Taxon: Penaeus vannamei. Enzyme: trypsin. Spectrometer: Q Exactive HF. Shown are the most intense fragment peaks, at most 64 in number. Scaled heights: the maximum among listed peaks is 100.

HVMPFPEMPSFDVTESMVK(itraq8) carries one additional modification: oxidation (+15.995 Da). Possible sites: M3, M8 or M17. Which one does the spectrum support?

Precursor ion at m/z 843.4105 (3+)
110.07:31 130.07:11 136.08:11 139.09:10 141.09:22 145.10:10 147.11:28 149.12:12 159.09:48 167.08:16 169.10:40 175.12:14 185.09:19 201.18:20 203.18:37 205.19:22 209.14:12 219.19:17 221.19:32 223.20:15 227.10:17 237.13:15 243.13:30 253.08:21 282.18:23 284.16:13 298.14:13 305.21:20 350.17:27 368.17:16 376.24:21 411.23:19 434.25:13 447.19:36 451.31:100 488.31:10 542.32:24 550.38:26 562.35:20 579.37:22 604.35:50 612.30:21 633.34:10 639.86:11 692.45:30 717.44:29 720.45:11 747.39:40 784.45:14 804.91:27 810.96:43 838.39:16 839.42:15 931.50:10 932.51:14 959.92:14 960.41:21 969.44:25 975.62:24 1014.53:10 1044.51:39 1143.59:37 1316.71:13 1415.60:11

Ion(s) y4 at 784.45, b8 at 969.44 and b12 at 1415.60: match for M17, no match for M8. Localization to M17 is in line with b3 at 368.17, b5 at 612.30 and b8 at 969.44; localization to M3 is not. The site is M17, and the peptide is written HVMPFPEMPSFDVTESM(ox)VK(itraq8).

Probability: 99%
Fragment ions: 110.07 Imm-H, 209.14 a2, 237.13 b2, 350.17 b3-H2O, 368.17 b3, 447.19 internal-PSFD, 451.31 y1, 550.38 y2, 612.30 b5, 720.45 y4-CH4SO, 784.45 y4, 838.39 b7, 969.44 b8, 1014.53 y6, 1415.60 b12